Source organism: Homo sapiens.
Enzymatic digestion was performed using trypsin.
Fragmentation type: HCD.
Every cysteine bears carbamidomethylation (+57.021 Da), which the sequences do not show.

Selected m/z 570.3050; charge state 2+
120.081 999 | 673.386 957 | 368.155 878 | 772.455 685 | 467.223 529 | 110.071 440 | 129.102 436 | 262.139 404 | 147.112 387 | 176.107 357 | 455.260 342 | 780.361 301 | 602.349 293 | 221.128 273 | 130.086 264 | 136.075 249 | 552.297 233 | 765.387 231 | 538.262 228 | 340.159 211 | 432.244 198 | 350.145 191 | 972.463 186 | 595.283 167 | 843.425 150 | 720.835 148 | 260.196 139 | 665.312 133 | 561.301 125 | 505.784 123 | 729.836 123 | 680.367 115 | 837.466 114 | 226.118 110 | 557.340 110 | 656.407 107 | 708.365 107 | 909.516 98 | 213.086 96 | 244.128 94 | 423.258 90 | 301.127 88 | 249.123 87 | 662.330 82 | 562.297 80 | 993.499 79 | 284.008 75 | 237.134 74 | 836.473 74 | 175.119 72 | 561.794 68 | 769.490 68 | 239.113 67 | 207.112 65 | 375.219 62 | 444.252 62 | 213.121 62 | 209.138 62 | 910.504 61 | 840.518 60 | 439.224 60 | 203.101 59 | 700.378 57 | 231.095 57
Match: [Acetyl]-STHVAGLGLDK, 0.99
Modified residues: acetylation on the N-terminus; Error: -2.4 ppm; Bond coverage: 10 of 10; Source protein: Fibronectin type III domain-containing protein 11 (FNDC11, Q9BVV2); Species: Homo sapiens; Measured neutral mass: 1138.595 Da
Identified fragments: 110.071 = imm H, 129.102 = y1-H2O, 130.086 = y1-NH3, 147.112 = y1, 203.101 = a2, 209.138 = internal HV-CO, 213.086 = b2-H2O, 231.095 = b2, 237.134 = internal HV, 239.113 = internal TH, 244.128 = y2-H2O, 262.139 = y2, 340.159 = a3, 350.145 = b3-H2O, 368.155 = b3, 375.219 = y3, 432.244 = y4, 455.260 = y9++, 467.223 = b4, 505.784 = y10++, 538.262 = b5, 561.301 = prec-H2O++, 561.794 = prec-NH3++, 562.297 = prec-NH3++ isotope, 595.283 = b6, 602.349 = y6, 673.386 = y7, 680.367 = a7, 708.365 = b7, 765.387 = b8, 772.455 = y8, 909.516 = y9, 993.499 = b10